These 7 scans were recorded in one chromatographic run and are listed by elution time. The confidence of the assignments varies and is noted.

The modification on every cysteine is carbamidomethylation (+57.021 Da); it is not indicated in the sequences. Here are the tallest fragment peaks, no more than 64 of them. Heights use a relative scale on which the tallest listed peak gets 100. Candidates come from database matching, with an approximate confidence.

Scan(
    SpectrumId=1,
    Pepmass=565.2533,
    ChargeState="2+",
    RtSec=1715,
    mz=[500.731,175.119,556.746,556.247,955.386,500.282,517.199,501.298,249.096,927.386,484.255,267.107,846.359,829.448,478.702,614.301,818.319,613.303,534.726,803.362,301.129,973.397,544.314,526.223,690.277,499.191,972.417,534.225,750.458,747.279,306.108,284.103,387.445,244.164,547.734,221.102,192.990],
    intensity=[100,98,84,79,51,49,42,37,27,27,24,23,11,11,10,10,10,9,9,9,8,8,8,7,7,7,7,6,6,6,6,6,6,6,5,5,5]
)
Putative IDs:
1) EHLDETAHR and a sodium ion in place of a proton (+21.982 Da), position not fixed by the fragments | 90%
Protein's organism: Bdellovibrio bacteriovorus
Marked peaks:
175.119,y1+
484.255,y4+
613.303,y5+
500.731,y8++
267.107,b2+
517.199,b4+
747.279,b6+
818.319,b7+
955.386,b8+
846.359,y7-NH3+
249.096,b2-H2O+
499.191,b4-H2O+
927.386,a8+
556.247,precursor-H2O++
556.746,precursor-NH3++

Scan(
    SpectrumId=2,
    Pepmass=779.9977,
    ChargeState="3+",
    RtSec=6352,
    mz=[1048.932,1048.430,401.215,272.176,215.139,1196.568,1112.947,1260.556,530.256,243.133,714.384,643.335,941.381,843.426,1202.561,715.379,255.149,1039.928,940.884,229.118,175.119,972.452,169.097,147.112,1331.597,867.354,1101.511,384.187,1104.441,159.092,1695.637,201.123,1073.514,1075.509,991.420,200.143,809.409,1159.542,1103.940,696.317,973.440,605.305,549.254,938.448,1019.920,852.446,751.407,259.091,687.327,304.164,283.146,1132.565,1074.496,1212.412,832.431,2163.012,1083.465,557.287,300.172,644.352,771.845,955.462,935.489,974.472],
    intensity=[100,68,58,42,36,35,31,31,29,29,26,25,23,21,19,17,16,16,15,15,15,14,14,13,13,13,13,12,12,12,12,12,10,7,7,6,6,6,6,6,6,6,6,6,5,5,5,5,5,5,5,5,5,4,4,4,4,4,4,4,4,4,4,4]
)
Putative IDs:
1) IEGGTFGYCEETEEAIEPER with a sodium ion in place of a proton (+21.982 Da); the site is not settled | 90%
Protein's organism: Bdellovibrio bacteriovorus
Marked peaks:
175.119,y1+
304.164,y2+
401.215,y3+
530.256,y4+
643.335,y5+
714.384,y6+
843.426,y7+
972.452,y8+
1073.514,y9+
1202.561,y10+
867.354,y14++
940.884,y15++
991.420,y16++
1019.920,y17++
1048.430,y18++
1112.947,y19++
243.133,b2+
605.305,b6+
1695.637,b15+
384.187,y3-NH3+
1039.928,y18-NH3++
1103.940,y19-H2O++
1104.441,y19-NH3++
215.139,a2+
259.091,internal-EE
941.381,y15++ isotope
1048.932,y18++ isotope

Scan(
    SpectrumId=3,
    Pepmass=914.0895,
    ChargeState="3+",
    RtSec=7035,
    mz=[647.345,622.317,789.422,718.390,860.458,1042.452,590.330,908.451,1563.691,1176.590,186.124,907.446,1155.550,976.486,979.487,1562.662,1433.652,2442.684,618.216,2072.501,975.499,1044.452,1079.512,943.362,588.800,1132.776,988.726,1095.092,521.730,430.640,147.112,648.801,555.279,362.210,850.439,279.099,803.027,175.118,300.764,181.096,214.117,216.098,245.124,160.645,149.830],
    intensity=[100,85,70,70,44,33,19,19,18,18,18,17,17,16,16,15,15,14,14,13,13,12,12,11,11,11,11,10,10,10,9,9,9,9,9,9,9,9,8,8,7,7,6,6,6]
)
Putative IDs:
1) AMM(ox)MHPEVVLYDEPTAGLDPYNTK as its M+2 isotope | 35%
2) AMMM(ox)HPEVVLYDEPTAGLDPYNTK as its M+2 isotope | 35%
3) AM(ox)MMHPEVVLYDEPTAGLDPYNTK as its M+2 isotope | 20%
Marked peaks for the leading candidate:
147.112,y1+
362.210,y3+
622.317,y5+
850.439,y7+
907.446,y8+
1176.590,y11+
588.800,y11++
618.216,b5+
1042.452,b9+
521.730,b9++
1155.550,b10+
1433.652,b12+
1562.662,b13+
555.279,internal-PTAGLD
908.451,y8+ isotope

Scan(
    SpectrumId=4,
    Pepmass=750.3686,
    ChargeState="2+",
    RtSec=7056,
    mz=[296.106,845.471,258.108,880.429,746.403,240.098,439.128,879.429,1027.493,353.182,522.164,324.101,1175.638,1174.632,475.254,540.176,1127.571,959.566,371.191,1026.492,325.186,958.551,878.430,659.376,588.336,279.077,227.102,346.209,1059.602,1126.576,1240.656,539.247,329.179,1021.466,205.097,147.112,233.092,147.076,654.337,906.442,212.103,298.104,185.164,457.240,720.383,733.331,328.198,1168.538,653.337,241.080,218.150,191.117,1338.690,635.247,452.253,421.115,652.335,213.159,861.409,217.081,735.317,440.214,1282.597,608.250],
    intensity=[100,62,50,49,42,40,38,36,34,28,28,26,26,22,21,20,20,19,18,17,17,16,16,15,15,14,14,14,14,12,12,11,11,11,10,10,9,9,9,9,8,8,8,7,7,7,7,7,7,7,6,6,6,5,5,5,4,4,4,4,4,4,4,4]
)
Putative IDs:
1) CYDTIVSAIEQAK as its M+2 isotope | 99%
Protein's organism: Bdellovibrio bacteriovorus
Marked peaks:
147.112,y1+
218.150,y2+
346.209,y3+
475.254,y4+
588.336,y5+
659.376,y6+
746.403,y7+
845.471,y8+
958.551,y9+
1059.602,y10+
1174.632,y11+
324.101,b2+
439.128,b3+
540.176,b4+
328.198,y3-H2O+
329.179,y3-NH3+
457.240,y4-H2O+
421.115,b3-H2O+
522.164,b4-H2O+
635.247,b5-H2O+
296.106,a2+
185.164,internal-IV-CO
213.159,internal-IV
217.081,internal-DT
240.098,internal-EQ-H2O
258.108,internal-EQ
353.182,internal-IEQ-H2O
371.191,internal-IEQ
1175.638,y11+ isotope

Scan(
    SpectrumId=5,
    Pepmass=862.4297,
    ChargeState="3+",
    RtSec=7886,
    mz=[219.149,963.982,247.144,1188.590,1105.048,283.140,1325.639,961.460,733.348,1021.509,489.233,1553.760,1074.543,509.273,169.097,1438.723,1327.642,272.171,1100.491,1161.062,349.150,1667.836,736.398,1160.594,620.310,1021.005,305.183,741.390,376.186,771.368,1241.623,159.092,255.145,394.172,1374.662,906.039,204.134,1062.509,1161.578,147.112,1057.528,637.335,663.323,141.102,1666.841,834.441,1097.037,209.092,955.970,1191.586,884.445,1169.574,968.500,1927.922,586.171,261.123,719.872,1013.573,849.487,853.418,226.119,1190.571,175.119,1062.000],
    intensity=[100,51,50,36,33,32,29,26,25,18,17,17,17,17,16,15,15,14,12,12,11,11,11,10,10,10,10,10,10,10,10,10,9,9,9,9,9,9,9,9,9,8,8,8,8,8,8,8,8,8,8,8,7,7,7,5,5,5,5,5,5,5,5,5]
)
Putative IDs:
1) FVEPANPYLDLHNLVEGCLMPR as its M+1 isotope | 99%
Protein's organism: Bdellovibrio bacteriovorus
Marked peaks:
175.119,y1+
272.171,y2+
733.348,y6+
961.460,y8+
1074.543,y9+
1188.590,y10+
1325.639,y11+
663.323,y11++
1438.723,y12+
719.872,y12++
1553.760,y13+
1666.841,y14+
963.982,y16++
1021.005,y17++
1105.048,y19++
1169.574,y20++
247.144,b2+
376.186,b3+
255.145,y2-NH3+
1161.062,y20-NH3++
1241.623,b11-H2O+
219.149,a2+
141.102,internal-PA-CO
169.097,internal-PA
261.123,internal-PY
283.140,internal-PAN
489.233,internal-PYLD
1021.509,y17++ isotope
1667.836,y14+ isotope

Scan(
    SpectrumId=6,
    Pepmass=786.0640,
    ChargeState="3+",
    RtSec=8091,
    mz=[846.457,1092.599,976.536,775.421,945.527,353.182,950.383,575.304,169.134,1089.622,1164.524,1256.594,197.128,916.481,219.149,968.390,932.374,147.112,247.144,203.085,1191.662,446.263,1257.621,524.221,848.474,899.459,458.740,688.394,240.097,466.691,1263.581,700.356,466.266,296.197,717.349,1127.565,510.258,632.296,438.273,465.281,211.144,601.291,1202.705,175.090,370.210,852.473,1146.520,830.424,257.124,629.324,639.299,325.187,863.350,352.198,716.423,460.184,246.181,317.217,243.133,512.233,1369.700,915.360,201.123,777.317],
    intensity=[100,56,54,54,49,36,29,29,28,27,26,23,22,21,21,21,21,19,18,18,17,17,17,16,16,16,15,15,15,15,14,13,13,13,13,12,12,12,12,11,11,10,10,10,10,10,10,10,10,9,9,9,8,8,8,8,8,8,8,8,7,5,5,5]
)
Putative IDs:
1) QSFNSTESSPVVFVASIEEAVK as its M+1 isotope | 99%
Protein's organism: Bdellovibrio bacteriovorus
Marked peaks:
147.112,y1+
246.181,y2+
317.217,y3+
446.263,y4+
575.304,y5+
688.394,y6+
775.421,y7+
846.457,y8+
945.527,y9+
1092.599,y10+
1191.662,y11+
968.390,b9+
1164.524,b11+
1263.581,b12+
460.184,b4-NH3+
777.317,b7-NH3+
863.350,b8-H2O+
950.383,b9-H2O+
1146.520,b11-H2O+
169.134,internal-PV-CO
197.128,internal-PV
201.123,internal-SI
219.149,internal-VF-CO
243.133,internal-IE
247.144,internal-VF
296.197,internal-PVV

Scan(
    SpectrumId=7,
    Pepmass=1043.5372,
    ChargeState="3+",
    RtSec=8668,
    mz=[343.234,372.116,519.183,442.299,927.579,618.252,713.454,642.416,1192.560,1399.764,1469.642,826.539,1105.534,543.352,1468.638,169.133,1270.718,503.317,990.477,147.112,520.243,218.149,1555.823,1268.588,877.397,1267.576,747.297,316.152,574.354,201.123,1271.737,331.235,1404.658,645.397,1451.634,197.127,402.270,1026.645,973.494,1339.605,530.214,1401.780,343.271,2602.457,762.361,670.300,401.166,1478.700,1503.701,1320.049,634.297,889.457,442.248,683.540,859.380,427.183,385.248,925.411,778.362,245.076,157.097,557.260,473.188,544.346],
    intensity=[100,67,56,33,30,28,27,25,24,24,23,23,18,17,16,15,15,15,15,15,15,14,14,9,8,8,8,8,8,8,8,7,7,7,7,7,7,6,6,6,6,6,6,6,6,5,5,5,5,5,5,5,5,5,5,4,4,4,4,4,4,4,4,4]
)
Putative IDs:
1) LSDFGIEDINYM(ox)GVGVEDEVTLAVTVPVK as its M+3 isotope | 90%
Protein's organism: Bdellovibrio bacteriovorus
Marked peaks:
147.112,y1+
343.234,y3+
442.299,y4+
543.352,y5+
642.416,y6+
713.454,y7+
826.539,y8+
927.579,y9+
1026.645,y10+
1270.718,y12+
1399.764,y13+
201.123,b2+
316.152,b3+
520.243,b5+
762.361,b7+
877.397,b8+
990.477,b9+
1267.576,b11+
859.380,b8-H2O+
157.097,internal-GV
169.133,internal-VP-CO
197.127,internal-VP
245.076,internal-ED
401.166,internal-GVED
473.188,internal-VEDE
1268.588,b11+ isotope

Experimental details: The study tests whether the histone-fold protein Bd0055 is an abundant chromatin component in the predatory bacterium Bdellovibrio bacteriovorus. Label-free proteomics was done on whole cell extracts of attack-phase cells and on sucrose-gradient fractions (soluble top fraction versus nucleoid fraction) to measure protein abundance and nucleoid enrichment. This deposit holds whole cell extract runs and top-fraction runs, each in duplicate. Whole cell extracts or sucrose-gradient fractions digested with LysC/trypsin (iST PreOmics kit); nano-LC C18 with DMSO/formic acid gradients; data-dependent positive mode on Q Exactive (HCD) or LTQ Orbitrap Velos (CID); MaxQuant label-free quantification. Conditions of this sample: organism: Bdellovibrio bacteriovorus; material: cells; extract: whole cell extract; method: Q Exactive, HCD, 120 min gradient. The enzyme used for digestion was trypsin. These are HCD spectra.